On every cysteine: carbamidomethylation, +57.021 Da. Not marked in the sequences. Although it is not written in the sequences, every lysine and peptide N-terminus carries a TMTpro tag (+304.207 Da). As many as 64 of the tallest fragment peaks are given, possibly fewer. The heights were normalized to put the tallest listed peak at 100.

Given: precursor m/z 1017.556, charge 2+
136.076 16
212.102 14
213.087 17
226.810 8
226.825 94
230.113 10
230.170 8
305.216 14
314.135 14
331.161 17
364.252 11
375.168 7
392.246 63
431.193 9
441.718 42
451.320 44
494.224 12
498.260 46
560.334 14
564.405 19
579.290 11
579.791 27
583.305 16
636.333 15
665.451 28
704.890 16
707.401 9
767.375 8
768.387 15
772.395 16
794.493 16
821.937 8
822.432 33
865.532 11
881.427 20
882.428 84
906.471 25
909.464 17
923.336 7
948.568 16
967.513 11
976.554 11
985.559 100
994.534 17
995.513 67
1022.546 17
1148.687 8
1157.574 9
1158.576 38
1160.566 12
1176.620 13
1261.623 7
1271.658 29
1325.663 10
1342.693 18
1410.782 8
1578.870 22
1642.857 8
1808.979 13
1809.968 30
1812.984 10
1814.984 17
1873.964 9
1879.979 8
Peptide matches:
- SPAFDSIM[Oxidation]AETLK	almost certain
Mods: oxidation on M8
Formula: C78[13C]14H150N16[15N]4O28S
Calculated monoisotopic mass: 2033.1000 Da
Backbone bonds with an ion: 11 of 12
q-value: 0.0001
Neutral mass: 2033.097 Da
Order not fixed by the main ion series: P2-A3
Peak assignments: 451.320 [y(1)], 564.405 [y(2)], 665.451 [y(3)], 794.493 [y(4)], 865.532 [y(5)], 1642.857 [y(12)], 821.937 [y(12)(2+)], 392.246 [b(1)], 560.334 [b(3)], 707.401 [b(4)], 822.432 [b(5)], 909.464 [b(6)], 1022.546 [b(7)], 948.568 [y(6)-CH4SO], 1148.687 [y(8)-CH4SO], 1410.782 [y(10)-CH4SO], 1578.870 [y(12)-CH4SO], 1176.620 [b(9)-CH4SO], 364.252 [a(1)], 985.559 [parent-CH4SO(2+)], 431.193 [internal PAFD], 305.216 [intact tag]

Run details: The proteins were cleaved with trypsin. Instrument: Orbitrap Fusion Lumos.